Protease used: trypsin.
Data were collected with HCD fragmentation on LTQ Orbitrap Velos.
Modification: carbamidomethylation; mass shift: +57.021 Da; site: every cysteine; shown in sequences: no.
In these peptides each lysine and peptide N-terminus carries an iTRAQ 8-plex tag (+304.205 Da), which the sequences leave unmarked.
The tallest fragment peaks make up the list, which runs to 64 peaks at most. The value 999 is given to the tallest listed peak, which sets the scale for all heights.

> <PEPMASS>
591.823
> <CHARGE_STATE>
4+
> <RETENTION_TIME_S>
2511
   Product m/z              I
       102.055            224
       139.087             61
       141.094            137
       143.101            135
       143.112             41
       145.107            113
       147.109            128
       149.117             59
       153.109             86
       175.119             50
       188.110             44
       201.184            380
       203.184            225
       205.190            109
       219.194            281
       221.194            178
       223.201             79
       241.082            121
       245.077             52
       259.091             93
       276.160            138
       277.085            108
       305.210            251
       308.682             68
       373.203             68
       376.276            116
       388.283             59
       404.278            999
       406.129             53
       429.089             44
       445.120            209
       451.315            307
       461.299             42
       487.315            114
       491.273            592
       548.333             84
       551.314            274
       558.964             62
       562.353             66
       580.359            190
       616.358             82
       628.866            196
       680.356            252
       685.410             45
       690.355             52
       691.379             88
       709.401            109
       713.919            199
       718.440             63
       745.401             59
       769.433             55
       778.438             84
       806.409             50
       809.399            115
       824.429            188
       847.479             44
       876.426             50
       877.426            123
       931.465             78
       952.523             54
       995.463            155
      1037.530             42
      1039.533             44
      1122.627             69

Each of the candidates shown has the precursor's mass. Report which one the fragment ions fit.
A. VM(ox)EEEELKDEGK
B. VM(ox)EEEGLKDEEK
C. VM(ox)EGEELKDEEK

Which one? B, VM(ox)EEEGLKDEEK. For the b and y ions, the match counts are 7 for A, 13 for B and 10 for C.

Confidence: 99%
Peak annotations: imm(E) = 102.055; tag ion = 305.210; b1 = 404.278; M(ox)EE internal = 406.129; y1 = 451.315; b2-CH4SO = 487.315; b2 = 551.314; y2-H2O = 562.353; y2 = 580.359; b3-CH4SO = 616.358; y5++ = 628.866; b3 = 680.356; y6++ = 685.410; y3 = 709.401; y7++ = 713.919; GLKD internal = 718.440; b4-CH4SO = 745.401; y8-H2O++ = 769.433; y8++ = 778.438; y4-H2O = 806.409; b4 = 809.399; y4 = 824.429; b6-CH4SO = 931.465; b6 = 995.463